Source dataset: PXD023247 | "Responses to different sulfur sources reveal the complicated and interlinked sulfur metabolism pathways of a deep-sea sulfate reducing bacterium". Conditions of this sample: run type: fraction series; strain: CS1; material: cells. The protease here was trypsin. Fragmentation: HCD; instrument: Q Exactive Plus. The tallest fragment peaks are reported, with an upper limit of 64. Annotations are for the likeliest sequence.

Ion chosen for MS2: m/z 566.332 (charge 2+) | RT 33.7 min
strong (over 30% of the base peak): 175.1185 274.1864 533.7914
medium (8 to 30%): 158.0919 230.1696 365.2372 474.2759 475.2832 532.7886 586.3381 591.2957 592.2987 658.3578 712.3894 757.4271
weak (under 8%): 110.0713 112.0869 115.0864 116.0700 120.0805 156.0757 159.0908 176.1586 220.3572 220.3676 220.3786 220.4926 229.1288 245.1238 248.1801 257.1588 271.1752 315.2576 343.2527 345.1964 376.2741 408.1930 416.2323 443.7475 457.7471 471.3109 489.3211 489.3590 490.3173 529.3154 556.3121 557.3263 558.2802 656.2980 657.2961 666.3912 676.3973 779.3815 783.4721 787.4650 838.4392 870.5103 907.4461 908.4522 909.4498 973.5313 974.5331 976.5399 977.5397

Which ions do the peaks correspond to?
y1+ (175.1185), tag ion (230.1696), y1-NH3+ (158.0919), b4+ (658.3578), b5+ (757.4271), y7+ (787.4650), b1+ (345.1964), y2-NH3+ (245.1238), parent-H2O++ (557.3263), imm R-NH3 (112.0869), b6+ (870.5103), b3+ (529.3154), b2+ (416.2323)

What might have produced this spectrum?
(tmt)-DALEVLSR [secure]

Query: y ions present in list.
y1 and y7.